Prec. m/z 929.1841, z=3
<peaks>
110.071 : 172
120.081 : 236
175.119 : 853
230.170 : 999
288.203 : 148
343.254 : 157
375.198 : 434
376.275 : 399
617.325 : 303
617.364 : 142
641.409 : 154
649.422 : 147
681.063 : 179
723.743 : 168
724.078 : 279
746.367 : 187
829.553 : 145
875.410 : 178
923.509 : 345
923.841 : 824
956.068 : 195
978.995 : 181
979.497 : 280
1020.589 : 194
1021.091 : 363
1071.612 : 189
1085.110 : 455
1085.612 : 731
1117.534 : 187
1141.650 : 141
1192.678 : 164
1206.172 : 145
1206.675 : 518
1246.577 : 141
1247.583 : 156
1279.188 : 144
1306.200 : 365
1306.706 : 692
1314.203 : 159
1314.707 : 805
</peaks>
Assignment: [TMT6plex]-IK[TMT6plex]ELQARIEELEEEIEAER (confidence 50%) or [TMT6plex]-LK[TMT6plex]ELQARIEELEEELEAER (confidence 50%)
These differ only by I and L, which have the same mass.
Measured neutral mass: 2784.530 Da
Assignments (top candidate): 175.119 is y1, 375.198 is y3, 617.325 is y5, 746.367 is y6, 875.410 is y7, 1117.534 is y9, 1246.577 is y10, 978.995 is y16^2, 343.254 is b1, 829.553 is b3, 649.422 is b7^2, 956.068 is b12^2, 1020.589 is b13^2, 1085.110 is b14^2, 1141.650 is b15^2, 1206.172 is b16^2, 923.509 is prec-NH3^3, 230.170 is tag ion, 923.841 is prec-NH3^3 iso1, 979.497 is y16^2 iso1, 1021.091 is b13^2 iso1, 1085.612 is b14^2 iso1, 1247.583 is y10 iso1

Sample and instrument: Organism: Mus musculus. The sample: strain: C57BL/6J; material: quadriceps muscle; extract: TiO2 phosphopeptide enrichment (acetyl-lysine flow-through); sex: female; mixed groups: young, aged, aged + Corylin, pooled reference. Peptides were generated by digestion with trypsin. MS used: Orbitrap Fusion Lumos.